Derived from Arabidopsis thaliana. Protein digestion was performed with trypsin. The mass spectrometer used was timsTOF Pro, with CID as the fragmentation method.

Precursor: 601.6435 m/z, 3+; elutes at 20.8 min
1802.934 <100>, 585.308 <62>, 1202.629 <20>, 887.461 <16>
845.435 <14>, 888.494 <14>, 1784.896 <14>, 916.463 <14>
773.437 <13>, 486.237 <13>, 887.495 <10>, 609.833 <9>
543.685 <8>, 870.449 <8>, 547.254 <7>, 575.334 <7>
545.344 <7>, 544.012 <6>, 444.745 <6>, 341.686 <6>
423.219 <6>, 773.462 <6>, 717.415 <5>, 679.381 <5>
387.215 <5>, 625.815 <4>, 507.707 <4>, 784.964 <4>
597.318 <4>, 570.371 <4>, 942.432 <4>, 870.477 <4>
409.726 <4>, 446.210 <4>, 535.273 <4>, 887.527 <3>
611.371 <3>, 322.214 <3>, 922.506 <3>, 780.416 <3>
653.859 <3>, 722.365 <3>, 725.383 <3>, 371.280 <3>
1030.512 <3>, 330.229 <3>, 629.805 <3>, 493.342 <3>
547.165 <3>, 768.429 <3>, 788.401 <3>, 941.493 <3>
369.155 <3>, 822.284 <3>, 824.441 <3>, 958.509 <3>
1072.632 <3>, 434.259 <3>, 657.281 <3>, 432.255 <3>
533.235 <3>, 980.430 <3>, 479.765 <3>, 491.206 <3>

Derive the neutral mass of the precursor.
It comes to 1801.909 Da, via (m/z − 1.00728) × 3.

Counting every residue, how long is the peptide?
Residue count: 16.

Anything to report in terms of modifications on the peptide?
No.

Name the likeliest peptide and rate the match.
1. AREEVPYANGNGLKER, 99%

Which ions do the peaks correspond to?
341.686 [b6(2+)] | 387.215 [y7(2+)] | 423.219 [b7(2+)] | 432.255 [y3] | 446.210 [PYAN internal] | 479.765 [y9(2+)] | 486.237 [b4] | 535.273 [b10-18(2+)] | 545.344 [y4] | 585.308 [b5] | 609.833 [y11(2+)] | 629.805 [b12(2+)] | 773.437 [y7] | 788.401 [y14(2+)] | 845.435 [b7] | 870.449 [y8-17] | 887.495 [y8] | 916.463 [b8] | 941.493 [y9-17] | 958.509 [y9] | 1030.512 [b9] | 1802.934 [precursor]

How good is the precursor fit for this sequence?
Using the theoretical m/z of 601.6430, one obtains an error of +0.9 ppm.